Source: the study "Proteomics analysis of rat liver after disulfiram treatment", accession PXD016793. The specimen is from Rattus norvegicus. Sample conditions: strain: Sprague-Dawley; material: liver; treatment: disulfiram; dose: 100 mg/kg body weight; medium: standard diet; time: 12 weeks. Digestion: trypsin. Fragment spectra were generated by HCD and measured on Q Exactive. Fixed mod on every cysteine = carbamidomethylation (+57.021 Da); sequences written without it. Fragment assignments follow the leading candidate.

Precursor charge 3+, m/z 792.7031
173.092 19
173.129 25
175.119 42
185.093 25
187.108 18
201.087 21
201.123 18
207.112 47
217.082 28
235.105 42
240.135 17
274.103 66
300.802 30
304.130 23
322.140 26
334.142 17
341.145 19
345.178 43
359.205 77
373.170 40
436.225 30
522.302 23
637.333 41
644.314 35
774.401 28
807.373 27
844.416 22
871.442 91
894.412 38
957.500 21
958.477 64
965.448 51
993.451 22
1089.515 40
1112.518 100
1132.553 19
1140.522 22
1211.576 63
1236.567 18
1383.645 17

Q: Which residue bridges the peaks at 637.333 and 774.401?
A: It works out to 137.068, which fits histidine (H) (residue mass 137.059).

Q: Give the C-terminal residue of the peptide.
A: Arginine, R.

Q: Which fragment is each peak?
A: 175.12 (y1+ +R); 522.30 (y4+ +FVT); 637.33 (y5+ +D); 774.40 (y6+ +H); 871.44 (y7+ +P); 436.23 (y7++); 958.48 (y8+ +S); 1089.52 (y9+ +M); 1236.57 (y10+ +F); 1383.65 (y11+ +F); 235.11 (b2+ +YA); 322.14 (b3+ +S); 807.37 (b7+); 993.45 (b9+ +GE); 1140.52 (b10+ +F); 304.13 (b3-H2O+); 207.11 (a2+); 173.13 (internal SI-CO); 185.09 (internal SP); 201.12 (internal SI); 334.14 (internal GEF); 373.17 (internal EKN(+0.98))

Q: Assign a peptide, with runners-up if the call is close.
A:
1. YASIEKN(+0.98)GEFFMSPHDFVTR, probable

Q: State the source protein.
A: Electrogenic aspartate/glutamate antiporter SLC25A13, mitochondrial (Slc25a13, F1LZW6), residues 24 to 43.

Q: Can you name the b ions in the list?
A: b2, b3, b7, b9 and b10.